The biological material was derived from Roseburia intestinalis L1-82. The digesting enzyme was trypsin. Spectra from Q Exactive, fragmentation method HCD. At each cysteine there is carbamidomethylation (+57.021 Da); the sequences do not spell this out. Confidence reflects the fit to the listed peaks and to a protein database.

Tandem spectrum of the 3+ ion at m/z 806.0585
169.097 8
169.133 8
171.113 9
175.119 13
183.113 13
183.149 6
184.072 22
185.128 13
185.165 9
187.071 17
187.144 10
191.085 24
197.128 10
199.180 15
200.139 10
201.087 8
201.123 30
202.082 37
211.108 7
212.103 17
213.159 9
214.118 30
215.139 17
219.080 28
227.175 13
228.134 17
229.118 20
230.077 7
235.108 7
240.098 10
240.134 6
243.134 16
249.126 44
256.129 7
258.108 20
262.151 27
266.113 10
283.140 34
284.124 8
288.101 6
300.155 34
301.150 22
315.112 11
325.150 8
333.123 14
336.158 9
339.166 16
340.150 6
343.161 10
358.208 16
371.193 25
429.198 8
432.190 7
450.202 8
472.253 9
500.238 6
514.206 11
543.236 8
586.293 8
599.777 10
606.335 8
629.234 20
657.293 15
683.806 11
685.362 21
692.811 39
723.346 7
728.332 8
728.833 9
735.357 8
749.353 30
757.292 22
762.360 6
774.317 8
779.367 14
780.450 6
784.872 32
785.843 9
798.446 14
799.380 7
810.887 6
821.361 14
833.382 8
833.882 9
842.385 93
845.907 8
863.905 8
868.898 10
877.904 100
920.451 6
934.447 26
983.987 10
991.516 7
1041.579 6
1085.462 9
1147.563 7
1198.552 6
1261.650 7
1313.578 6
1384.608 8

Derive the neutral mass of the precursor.
A neutral mass of 2415.154 Da follows from (m/z − 1.00728) × 3.

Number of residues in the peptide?
Its length is 23 residues.

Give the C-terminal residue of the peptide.
Residue: valine (V).

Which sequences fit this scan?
{"SAM[+15.9949]HADQKAELDALADAIVNSMV": 0.99}

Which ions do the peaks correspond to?
877.904  b17++
842.385  b16++
249.126  y2
692.811  b13++
300.155  int LDA
283.140  int VNS-H2O
784.872  b15++
749.353  b14++
934.447  b18++
371.193  int DALA
301.150  int VNS
757.292  b7
258.108  int ADA
629.234  b6
657.293  b12++
333.123  int NSM
514.206  b5
315.112  int NSM-H2O
683.806  b13-H2O++
868.898  b17-H2O++
983.987  b19++
599.777  b11++
833.882  b16-H2O++ 13C
336.158  y3
1085.462  b10
1384.608  b13
543.236  b10++
429.198  int AELD
833.382  b16-H2O++
450.202  y4
432.190  y4-H2O
288.101  b3-H2O
1198.552  b11
1313.578  b12

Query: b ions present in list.
b5, b6, b7, b10, b11, b12, b13, b14, b15, b16, b17, b18 and b19.

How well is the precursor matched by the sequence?
The deviation from the calculated m/z of 806.0543 is +5.2 ppm.